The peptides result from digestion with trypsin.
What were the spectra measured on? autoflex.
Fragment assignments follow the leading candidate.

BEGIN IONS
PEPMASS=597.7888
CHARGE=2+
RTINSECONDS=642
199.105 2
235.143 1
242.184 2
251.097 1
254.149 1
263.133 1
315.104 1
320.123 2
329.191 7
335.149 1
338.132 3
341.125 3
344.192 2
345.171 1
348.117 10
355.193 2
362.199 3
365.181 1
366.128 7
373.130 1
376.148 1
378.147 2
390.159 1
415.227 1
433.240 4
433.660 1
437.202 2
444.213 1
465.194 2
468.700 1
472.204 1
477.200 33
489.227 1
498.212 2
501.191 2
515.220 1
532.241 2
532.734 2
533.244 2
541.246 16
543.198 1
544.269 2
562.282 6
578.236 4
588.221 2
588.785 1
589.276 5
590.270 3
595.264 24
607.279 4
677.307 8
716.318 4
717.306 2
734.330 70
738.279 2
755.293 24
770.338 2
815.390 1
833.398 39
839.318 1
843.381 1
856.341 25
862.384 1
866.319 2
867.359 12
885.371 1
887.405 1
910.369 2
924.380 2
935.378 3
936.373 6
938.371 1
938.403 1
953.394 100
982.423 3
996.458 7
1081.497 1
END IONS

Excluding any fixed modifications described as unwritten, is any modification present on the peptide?
Yes - carbamidomethylation on C5 and carbamidomethylation on C8.

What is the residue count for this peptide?
A total of 9 residues.

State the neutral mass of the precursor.
1193.563 Da; that is (m/z − 1.00728) times 2.

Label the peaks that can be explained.
199.11 -> int PT | 242.18 -> b2 | 335.15 -> y2 | 378.15 -> y5 2+ | 477.20 -> y7 2+ | 498.21 -> y3 | 532.24 -> y8-H2O 2+ | 532.73 -> y8-NH3 2+ | 541.25 -> y8 2+ | 578.24 -> y4-NH3 | 588.79 -> prec-H2O 2+ | 589.28 -> prec-NH3 2+ | 595.26 -> y4 | 755.29 -> y5 | 839.32 -> y6-NH3 | 856.34 -> y6 | 935.38 -> y7-H2O | 936.37 -> y7-NH3 | 953.39 -> y7 | 1081.50 -> y8

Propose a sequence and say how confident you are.
1) IKPTC[Carbamidomethyl]PYC[Carbamidomethyl]R (99%)

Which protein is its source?
Glutaredoxin-1 (GLRX, P35754), residues 19 to 27.

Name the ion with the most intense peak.
m/z 953.394 is y7: the last 7 residues (PTCPYCR), charge 1+.

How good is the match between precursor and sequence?
We calculate m/z 597.7915, so the error is -4.6 ppm.